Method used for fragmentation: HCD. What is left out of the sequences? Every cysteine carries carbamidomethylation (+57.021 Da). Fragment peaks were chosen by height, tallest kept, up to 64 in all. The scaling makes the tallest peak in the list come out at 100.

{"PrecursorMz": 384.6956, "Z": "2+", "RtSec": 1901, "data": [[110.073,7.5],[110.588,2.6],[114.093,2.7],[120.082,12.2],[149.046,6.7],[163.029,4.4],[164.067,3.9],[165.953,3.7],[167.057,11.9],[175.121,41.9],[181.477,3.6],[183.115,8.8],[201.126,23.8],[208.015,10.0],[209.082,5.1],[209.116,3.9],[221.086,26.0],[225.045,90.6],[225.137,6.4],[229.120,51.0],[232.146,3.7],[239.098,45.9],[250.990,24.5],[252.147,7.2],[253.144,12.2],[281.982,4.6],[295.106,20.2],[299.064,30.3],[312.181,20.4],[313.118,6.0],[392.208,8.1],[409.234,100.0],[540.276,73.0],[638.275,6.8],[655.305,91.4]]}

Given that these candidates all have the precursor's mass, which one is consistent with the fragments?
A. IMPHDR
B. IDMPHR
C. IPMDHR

Choice B, IDMPHR.

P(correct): 99%
Annotation:
H immonium 110.073
y1 175.121
a2 201.126
b2 229.120
y2 312.181
y3-NH3 392.208
y3 409.234
y4 540.276
y5-NH3 638.275
y5 655.305